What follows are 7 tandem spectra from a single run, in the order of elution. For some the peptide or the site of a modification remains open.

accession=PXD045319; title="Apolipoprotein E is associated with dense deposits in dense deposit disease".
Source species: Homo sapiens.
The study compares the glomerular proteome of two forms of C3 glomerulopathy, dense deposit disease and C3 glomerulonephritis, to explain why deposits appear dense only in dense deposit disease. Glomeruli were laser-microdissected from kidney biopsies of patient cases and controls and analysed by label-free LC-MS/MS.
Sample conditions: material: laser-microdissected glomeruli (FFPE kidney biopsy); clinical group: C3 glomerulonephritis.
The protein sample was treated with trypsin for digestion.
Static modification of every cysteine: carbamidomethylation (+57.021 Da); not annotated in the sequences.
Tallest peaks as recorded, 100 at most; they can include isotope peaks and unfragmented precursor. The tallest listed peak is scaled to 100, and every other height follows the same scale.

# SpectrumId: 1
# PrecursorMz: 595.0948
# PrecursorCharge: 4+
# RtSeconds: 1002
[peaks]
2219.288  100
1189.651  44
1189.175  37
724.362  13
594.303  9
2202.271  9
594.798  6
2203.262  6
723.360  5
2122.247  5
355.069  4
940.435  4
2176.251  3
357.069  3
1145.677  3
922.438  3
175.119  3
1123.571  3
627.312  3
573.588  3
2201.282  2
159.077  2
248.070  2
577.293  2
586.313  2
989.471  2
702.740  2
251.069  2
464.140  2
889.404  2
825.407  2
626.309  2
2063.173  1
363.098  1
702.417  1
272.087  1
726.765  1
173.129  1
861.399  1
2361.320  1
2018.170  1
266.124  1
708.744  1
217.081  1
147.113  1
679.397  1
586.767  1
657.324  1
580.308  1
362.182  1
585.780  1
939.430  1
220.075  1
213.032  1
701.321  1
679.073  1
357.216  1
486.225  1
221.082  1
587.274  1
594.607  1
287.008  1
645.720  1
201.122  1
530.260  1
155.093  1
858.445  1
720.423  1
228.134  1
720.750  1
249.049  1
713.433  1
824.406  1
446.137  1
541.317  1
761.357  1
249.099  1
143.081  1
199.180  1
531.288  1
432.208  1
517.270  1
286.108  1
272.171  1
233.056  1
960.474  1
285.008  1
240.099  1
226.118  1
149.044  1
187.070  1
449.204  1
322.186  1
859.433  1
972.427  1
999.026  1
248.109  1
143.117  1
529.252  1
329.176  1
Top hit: SAPSTGGVK(+42.05)KPHRYRPGTVALR
Assignment confidence: 15%
Not ruled out: SAPSTGGVKK(+42.05)PHRYRPGTVALR [15%]
Assigned peaks, assuming the first: b2+ = 159.08 | TV-CO internal = 173.13 | y1+ = 175.12 | TV internal = 201.12 | a3+ = 228.13 | y7++ = 357.22 | b8+ = 657.32 | y18+++ = 679.07 | y7+ = 713.43 | y21++ = 1145.68 | b12+ = 1189.65 | y18-NH3+ = 2018.17 | y19+ = 2122.25 | y20-H2O+ = 2201.28 | y20-NH3+ = 2202.27 | y20-NH3+ 13C = 2203.26 | y20+ = 2219.29

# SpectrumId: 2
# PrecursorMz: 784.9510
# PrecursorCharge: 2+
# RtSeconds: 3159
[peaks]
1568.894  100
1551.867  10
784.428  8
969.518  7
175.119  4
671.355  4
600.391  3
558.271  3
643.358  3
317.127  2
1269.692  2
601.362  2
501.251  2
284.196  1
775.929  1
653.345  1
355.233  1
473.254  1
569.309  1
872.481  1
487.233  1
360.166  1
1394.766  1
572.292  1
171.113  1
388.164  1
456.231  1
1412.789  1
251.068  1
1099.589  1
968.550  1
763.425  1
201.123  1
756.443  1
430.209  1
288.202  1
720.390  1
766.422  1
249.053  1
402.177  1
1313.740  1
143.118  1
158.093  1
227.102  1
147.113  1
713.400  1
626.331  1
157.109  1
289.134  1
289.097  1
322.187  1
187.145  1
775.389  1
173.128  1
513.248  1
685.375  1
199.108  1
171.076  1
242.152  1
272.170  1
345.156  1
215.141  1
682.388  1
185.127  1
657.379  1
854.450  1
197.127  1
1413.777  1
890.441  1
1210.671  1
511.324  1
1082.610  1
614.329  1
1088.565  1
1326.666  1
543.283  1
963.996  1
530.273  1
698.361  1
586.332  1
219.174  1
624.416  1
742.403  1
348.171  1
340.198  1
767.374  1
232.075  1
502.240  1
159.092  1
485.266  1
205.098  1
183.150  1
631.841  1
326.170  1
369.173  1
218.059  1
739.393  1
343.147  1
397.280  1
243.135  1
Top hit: RVTIMPK(+27.99)DIQLAR
Assignment confidence: 25%
Not ruled out: (+27.99)-RVTIMPKDIQLAR [5%]
Assigned peaks, assuming the first: y1-H2O+ = 157.11 | y1-NH3+ = 158.09 | y1+ = 175.12 | b3-NH3+ = 340.20 | b8++ = 485.27 | y5+ = 600.39 | y8+ = 968.55 | b8+ = 969.52 | b9+ = 1082.61 | y9+ = 1099.59 | b10+ = 1210.67 | y11+ = 1313.74 | b12+ = 1394.77 | y12+ = 1412.79 | precursor+ = 1568.89

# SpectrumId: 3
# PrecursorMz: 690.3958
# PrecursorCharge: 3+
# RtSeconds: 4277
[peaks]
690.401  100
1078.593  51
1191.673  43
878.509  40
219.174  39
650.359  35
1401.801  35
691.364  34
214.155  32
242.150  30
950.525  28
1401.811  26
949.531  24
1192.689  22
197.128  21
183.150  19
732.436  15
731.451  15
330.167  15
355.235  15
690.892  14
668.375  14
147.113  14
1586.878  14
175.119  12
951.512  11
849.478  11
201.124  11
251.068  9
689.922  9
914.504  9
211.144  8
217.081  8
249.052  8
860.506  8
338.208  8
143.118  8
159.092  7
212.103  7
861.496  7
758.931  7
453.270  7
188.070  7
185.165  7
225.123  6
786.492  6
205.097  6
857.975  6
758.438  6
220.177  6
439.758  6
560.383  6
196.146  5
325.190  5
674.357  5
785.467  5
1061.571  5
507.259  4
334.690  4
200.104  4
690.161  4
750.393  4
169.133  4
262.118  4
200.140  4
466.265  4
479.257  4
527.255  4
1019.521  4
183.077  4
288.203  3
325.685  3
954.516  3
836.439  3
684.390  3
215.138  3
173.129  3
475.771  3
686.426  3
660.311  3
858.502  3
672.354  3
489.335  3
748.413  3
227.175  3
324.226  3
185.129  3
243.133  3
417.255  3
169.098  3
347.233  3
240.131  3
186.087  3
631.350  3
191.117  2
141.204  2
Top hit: QLLQANPILEAFGNAK(+14.02)TVK
Assignment confidence: 90%
Assigned peaks: y1+ = 147.11 | TV-CO internal = 173.13 | PI-CO internal = 183.15 | AN internal = 186.09 | QA internal = 200.10 | TV internal = 201.12 | FG internal = 205.10 | PI internal = 211.14 | NP internal = 212.10 | a2+ = 214.16 | LE-CO internal = 215.14 | b2-NH3+ = 225.12 | LL internal = 227.18 | b2+ = 242.15 | LE internal = 243.13 | PIL internal = 324.23 | NPI internal = 325.19 | b3-NH3+ = 338.21 | y3+ = 347.23 | b3+ = 355.24 | y8++ = 439.76 | PILE internal = 453.27 | b4-NH3+ = 466.27 | y4+ = 489.34 | y5+ = 560.38 | b6-H2O+ = 650.36 | b6+ = 668.38 | precursor-H2O+++ = 684.39 | precursor+++ = 690.40 | y7+ = 731.45 | b7-NH3+ = 748.41 | y14++ = 758.44 | y16-NH3++ = 849.48 | y16++ = 857.98 | b8-H2O+ = 860.51 | b8-NH3+ = 861.50 | b8+ = 878.51 | y17++ = 914.50 | y9+ = 949.53 | y10-NH3+ = 1061.57 | y10+ = 1078.59 | b11+ = 1191.67 | y13+ = 1401.81 | y15+ = 1586.88

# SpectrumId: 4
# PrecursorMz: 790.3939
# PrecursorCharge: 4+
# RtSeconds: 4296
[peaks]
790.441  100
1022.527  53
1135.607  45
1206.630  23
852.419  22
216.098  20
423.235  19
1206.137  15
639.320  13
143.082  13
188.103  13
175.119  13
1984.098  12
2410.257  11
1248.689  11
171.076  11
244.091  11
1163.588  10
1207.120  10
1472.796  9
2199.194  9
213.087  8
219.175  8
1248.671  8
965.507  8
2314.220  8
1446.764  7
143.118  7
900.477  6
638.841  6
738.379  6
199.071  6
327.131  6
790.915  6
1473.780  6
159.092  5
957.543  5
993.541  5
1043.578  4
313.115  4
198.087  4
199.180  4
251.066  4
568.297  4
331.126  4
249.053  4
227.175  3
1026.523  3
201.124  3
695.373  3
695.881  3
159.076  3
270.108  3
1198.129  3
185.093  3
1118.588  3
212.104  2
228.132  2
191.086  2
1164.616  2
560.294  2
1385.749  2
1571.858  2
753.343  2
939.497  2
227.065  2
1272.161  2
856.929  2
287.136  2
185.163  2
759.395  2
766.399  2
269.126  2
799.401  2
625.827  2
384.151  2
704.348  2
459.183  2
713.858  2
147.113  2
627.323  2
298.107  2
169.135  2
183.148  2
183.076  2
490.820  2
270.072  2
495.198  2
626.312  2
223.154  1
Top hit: NTDQASMPDNTAAQK(+14.02)VSHLLGINVTDFTR
Assignment confidence: 75%
Assigned peaks: AA internal = 143.08 | AS internal = 159.08 | y1+ = 175.12 | PD-CO internal = 185.09 | a2+ = 188.10 | b2-H2O+ = 198.09 | b2-NH3+ = 199.07 | LL-CO internal = 199.18 | VT internal = 201.12 | PD internal = 213.09 | b2+ = 216.10 | LL internal = 227.18 | IN internal = 228.13 | DQ internal = 244.09 | QAS-H2O internal = 269.13 | QAS internal = 287.14 | b3-H2O+ = 313.12 | PDN internal = 327.13 | b3+ = 331.13 | y3+ = 423.24 | b4+ = 459.18 | y6+ = 738.38 | y7+ = 852.42 | y8+ = 965.51 | y9+ = 1022.53 | y10-NH3+ = 1118.59 | y10+ = 1135.61 | y22++ = 1206.14 | y22++ 13C = 1206.63 | y11+ = 1248.69 | y12+ = 1385.75 | y13+ = 1472.80 | y14+ = 1571.86 | y18+ = 1984.10 | y20+ = 2199.19 | y21+ = 2314.22

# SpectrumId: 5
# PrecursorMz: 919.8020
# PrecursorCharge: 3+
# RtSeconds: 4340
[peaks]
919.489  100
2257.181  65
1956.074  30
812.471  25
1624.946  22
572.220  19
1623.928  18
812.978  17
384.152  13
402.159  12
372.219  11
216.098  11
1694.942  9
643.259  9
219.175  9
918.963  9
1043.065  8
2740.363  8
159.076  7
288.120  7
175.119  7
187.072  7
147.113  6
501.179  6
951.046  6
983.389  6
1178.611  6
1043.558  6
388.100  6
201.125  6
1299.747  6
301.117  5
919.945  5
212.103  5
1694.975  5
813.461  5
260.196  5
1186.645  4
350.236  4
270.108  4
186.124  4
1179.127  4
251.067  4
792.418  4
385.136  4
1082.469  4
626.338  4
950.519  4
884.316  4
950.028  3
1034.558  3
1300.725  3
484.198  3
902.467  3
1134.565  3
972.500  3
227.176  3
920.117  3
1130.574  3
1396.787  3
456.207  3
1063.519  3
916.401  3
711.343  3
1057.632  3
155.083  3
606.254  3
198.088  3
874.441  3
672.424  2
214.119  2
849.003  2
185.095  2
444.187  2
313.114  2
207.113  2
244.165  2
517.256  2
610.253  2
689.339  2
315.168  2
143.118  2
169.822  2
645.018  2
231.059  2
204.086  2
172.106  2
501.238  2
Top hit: DATNVGDEGGFAPNILENK(+14.02)EGLELLK
Assignment confidence: 75%
Not ruled out: DATNVGDEGGFAPNILENKE(+14.02)GLELLK [10%]
Taxon: Homo sapiens
Assigned peaks, assuming the first: y1+ = 147.11 | a2+ = 159.08 | NV-CO internal = 186.12 | b2+ = 187.07 | TN-H2O internal = 198.09 | PN internal = 212.10 | NV internal = 214.12 | TN internal = 216.10 | IL internal = 227.18 | y2+ = 260.20 | b3-H2O+ = 270.11 | b3+ = 288.12 | TNV internal = 315.17 | b4-H2O+ = 384.15 | b4-NH3+ = 385.14 | b4+ = 402.16 | b5-NH3+ = 484.20 | b5+ = 501.24 | y6+ = 672.42 | y14++ = 812.47 | y14++ 13C = 812.98 | y17++ = 950.03 | y19-NH3++ = 1034.56 | y19++ = 1043.07 | y19++ 13C = 1043.56 | y9+ = 1057.63 | y22++ = 1178.61 | y10+ = 1186.65 | y11+ = 1299.75 | y14+ = 1623.93 | y15+ = 1694.98 | y18+ = 1956.07 | y21+ = 2257.18

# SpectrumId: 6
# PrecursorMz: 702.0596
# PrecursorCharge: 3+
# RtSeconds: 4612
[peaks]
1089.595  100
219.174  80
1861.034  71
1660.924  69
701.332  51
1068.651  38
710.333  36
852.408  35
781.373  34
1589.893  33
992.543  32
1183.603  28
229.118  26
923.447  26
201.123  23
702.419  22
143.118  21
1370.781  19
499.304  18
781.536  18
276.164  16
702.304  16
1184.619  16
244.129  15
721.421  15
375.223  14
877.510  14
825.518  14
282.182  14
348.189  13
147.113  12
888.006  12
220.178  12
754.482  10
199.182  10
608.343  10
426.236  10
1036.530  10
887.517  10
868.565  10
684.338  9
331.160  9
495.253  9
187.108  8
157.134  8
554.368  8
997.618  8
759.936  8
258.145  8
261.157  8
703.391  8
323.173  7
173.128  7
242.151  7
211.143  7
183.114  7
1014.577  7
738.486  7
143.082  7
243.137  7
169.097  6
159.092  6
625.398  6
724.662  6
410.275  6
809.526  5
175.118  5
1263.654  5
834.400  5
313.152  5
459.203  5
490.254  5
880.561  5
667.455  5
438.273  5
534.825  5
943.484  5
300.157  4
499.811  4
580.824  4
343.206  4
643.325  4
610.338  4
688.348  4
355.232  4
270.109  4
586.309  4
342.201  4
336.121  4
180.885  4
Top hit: SGVSLAALKK(+42.01)ALAAAGYDVEK
Assignment confidence: 80%
Not ruled out: SGVSLAALK(+42.01)KALAAAGYDVEK [5%]
Assigned peaks, assuming the first: AA internal = 143.08 | imm K(ac) = 143.12 | y1+ = 147.11 | VS-H2O internal = 169.10 | SL-CO internal = 173.13 | SL-H2O internal = 183.11 | VS internal = 187.11 | SL internal = 201.12 | VE internal = 229.12 | K(+42.01)A internal = 242.15 | b3+ = 244.13 | y2-H2O+ = 258.15 | b4-H2O+ = 313.15 | b4+ = 331.16 | GYD internal = 336.12 | K(+42.01)AL internal = 355.23 | y3+ = 375.22 | b5-H2O+ = 426.24 | y4+ = 490.25 | b10++ = 499.30 | b11++ = 534.83 | b7+ = 586.31 | y6+ = 710.33 | y14++ = 759.94 | y7+ = 781.37 | y8-H2O+ = 834.40 | y8+ = 852.41 | y17++ = 887.52 | y9+ = 923.45 | b10+ = 997.62 | y10+ = 1036.53 | b11+ = 1068.65 | y15+ = 1589.89 | y16+ = 1660.92 | y18+ = 1861.03

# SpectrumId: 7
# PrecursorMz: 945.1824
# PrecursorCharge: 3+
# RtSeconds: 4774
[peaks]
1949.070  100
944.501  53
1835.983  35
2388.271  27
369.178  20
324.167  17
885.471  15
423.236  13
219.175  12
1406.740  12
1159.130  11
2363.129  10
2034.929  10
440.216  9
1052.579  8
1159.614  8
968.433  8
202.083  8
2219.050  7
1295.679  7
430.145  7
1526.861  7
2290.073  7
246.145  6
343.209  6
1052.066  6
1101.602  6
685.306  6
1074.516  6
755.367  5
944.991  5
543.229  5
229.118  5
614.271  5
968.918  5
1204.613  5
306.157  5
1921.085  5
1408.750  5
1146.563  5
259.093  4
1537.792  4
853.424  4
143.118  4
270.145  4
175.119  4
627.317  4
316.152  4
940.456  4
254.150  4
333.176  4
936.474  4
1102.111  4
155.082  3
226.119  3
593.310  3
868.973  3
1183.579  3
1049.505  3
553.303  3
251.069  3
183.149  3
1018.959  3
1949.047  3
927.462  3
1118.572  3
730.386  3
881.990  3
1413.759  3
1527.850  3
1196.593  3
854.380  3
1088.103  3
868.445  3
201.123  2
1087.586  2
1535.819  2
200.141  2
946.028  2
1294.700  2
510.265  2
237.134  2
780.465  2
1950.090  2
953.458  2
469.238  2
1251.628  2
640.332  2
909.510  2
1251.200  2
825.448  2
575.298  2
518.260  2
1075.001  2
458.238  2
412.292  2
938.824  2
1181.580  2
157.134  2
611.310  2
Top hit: VSHVSTGGGASLELLEGK(+14.02)VLPGVDALSNI
Assignment confidence: 85%
Taxon: Homo sapiens
Assigned peaks: PG internal = 155.08 | GK(+14.02) internal = 200.14 | SL internal = 201.12 | SN internal = 202.08 | y2-NH3+ = 229.12 | HV internal = 237.13 | y2+ = 246.15 | PGV internal = 254.15 | b6++ = 306.16 | y3-NH3+ = 316.15 | b3+ = 324.17 | y3+ = 333.18 | PGVD internal = 369.18 | GK(+14.02)VL internal = 412.29 | b4+ = 423.24 | PGVDA internal = 440.22 | b5+ = 510.27 | b12-H2O++ = 518.26 | b6-H2O+ = 593.31 | b6+ = 611.31 | b10+ = 853.42 | y9-NH3+ = 868.45 | b18++ = 868.97 | y17-H2O++ = 881.99 | y9+ = 885.47 | b11+ = 940.46 | b22++ = 1052.07 | b23++ = 1101.60 | b23++ 13C = 1102.11 | b24++ = 1159.13 | b26++ = 1251.20 | b27++ = 1294.70 | b14+ = 1295.68 | b15+ = 1408.75 | b16+ = 1537.79 | b19+ = 1835.98 | a20+ = 1921.09 | b20+ = 1949.07 | b25+ = 2388.27